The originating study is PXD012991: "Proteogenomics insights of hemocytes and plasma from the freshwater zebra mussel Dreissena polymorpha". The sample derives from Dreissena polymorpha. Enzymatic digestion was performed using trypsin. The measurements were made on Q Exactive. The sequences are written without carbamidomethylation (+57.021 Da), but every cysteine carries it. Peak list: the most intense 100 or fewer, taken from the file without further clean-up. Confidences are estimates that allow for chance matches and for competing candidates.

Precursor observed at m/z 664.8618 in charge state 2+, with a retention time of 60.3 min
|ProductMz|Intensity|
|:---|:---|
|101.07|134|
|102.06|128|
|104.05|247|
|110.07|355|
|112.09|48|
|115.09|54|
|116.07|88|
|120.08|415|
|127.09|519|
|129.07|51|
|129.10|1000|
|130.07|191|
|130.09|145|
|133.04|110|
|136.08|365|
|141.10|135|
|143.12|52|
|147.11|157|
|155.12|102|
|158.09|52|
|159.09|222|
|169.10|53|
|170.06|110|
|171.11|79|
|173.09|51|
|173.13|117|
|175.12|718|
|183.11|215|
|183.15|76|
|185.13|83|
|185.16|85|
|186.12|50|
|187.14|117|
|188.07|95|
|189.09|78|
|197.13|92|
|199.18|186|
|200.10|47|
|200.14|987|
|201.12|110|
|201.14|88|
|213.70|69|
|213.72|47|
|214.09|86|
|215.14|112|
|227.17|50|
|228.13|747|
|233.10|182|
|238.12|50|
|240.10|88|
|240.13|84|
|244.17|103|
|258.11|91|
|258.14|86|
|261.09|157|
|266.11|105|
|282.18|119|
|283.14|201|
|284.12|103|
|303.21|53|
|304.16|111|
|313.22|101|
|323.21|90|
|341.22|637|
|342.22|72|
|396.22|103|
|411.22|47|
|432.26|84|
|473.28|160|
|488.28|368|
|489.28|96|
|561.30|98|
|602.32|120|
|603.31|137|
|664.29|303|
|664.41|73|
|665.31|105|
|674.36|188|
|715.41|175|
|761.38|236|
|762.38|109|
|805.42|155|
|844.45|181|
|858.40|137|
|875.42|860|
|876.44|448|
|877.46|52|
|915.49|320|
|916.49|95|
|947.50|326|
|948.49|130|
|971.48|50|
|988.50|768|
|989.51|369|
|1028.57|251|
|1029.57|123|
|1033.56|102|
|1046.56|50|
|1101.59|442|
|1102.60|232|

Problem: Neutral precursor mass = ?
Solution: Take the m/z, subtract 1.00728, multiply what remains by 2, and you get 1327.709 Da.

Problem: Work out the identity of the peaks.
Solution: 175.12 -> y1, 304.16 -> y2, 488.28 -> y4, 603.31 -> y5, 761.38 -> y7, 875.42 -> y8, 988.50 -> y9, 1101.59 -> y10, 228.13 -> b2, 341.22 -> b3, 158.09 -> y1-NH3, 858.40 -> y8-NH3, 971.48 -> y9-NH3, 323.21 -> b3-H2O, 200.14 -> a2, 313.22 -> a3, 258.11 -> int ADA, 102.06 -> Imm-E, 112.09 -> Imm-R-NH3, 201.14 -> a2 isotope, 342.22 -> b3 isotope, 489.28 -> y4 isotope, 762.38 -> y7 isotope, 989.51 -> y9 isotope, 1102.60 -> y10 isotope

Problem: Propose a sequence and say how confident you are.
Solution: NLLINSADAIER
Certainty: 0.99

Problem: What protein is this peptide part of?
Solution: Uncharacterized protein (DPMN_004772, A0A9D4MP36), residues 387 to 398.

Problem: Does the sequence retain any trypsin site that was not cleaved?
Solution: No site was missed.